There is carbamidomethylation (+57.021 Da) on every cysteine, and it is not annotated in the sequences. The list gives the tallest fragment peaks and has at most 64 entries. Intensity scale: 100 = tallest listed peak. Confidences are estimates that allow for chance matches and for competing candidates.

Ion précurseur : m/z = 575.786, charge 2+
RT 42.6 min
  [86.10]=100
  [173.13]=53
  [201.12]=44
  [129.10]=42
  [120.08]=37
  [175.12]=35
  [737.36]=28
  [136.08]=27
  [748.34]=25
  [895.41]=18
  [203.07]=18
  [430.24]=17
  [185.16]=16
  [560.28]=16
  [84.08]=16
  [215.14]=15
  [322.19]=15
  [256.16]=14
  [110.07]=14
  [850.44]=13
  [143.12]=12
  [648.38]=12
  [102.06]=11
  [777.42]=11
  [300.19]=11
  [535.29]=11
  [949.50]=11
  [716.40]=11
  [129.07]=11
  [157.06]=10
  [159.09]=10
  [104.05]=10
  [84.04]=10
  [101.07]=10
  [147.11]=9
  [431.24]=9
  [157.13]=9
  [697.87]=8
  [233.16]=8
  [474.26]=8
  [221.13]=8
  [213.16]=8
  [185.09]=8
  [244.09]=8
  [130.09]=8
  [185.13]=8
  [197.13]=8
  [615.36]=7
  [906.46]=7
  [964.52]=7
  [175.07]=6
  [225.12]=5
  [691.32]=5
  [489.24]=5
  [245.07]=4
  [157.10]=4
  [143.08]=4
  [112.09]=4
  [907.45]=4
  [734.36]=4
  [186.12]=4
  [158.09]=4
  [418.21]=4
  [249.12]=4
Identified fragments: 84.04: E-H2O immonium, 86.10: L/I immonium, 102.06: E immonium, 104.05: M immonium, 112.09: R-NH3 immonium, 120.08: F immonium, 143.08: b(2), 158.09: y(1)-NH3, 175.12: y(1), 244.09: int(GGE), 256.16: b(3), 418.21: y(4), 489.24: y(5), 560.28: y(6), 691.32: y(7), 748.34: y(8), 895.41: y(9)
Top hit: AALFGMAAGGER (very high, 99%)
Mods: none
Monoisotopic mass: 1149.5601 Da
Protein match: FMN-dependent alpha-hydroxy acid dehydrogenase (FRAAL3579, Q0RJT8)
Precursor neutral mass: 1149.557 Da
Order taken from the database: G9-E11

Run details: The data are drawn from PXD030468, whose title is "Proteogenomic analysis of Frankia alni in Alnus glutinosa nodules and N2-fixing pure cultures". Sample source (organism): Frankia alni. The sample: strain: ACN14a. Digestion was done with trypsin. Mass spectrometer: Q Exactive HF.